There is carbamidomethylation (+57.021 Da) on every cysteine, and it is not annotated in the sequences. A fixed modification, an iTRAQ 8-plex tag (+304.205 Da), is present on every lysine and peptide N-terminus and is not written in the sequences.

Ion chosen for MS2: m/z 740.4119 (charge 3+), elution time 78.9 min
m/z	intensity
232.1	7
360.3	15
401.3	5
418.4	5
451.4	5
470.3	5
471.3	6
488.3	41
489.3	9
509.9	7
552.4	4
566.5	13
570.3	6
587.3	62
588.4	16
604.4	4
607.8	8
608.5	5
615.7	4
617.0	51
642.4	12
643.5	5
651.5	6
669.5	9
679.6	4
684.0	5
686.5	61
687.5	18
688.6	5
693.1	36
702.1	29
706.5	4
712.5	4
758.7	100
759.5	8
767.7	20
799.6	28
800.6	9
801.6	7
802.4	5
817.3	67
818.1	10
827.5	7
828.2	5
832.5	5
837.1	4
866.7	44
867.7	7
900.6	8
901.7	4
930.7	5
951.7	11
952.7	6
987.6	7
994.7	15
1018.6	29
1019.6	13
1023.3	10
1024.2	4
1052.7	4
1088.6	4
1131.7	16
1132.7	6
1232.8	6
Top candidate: LGELDGEITSTLVVQQGR (confidence 99%)
Molecular formula: C88[13C]7H163N26[15N]O33; Calculated monoisotopic mass: 2218.2112 Da; Matched intensity: 79%; Observed mass: 2218.214 Da; Order not shown by the fragments: G2-E3, L4-D5, G6-E7
Annotation: 232.1 = y2; 360.3 = y3; 418.4 = b1; 470.3 = y4-H2O; 471.3 = y4-NH3; 488.3 = y4; 489.3 = y4 13C; 566.5 = b8++; 587.3 = y5; 588.4 = y5 13C; 604.4 = b3; 617.0 = b9++; 651.5 = b10-H2O++; 669.5 = y6-NH3; 686.5 = y6; 687.5 = y6 13C; 702.1 = b11-H2O++; 758.7 = b12-H2O++; 767.7 = b12++; 799.6 = y7; 800.6 = y7 13C; 817.3 = b13++; 832.5 = b5; 866.7 = b14++; 900.6 = y8; 930.7 = b15++; 987.6 = y9; 994.7 = b16++; 1018.6 = b7; 1019.6 = b7 13C; 1023.3 = b17++; 1088.6 = y10; 1131.7 = b8; 1132.7 = b8 13C; 1232.8 = b9

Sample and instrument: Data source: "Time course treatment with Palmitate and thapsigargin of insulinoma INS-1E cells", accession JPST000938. This one is from Rattus rattus. The sample was digested using trypsin. Mass spectrometer LTQ Orbitrap Velos, fragmentation CID. Fragment tolerance: 0.5 m/z.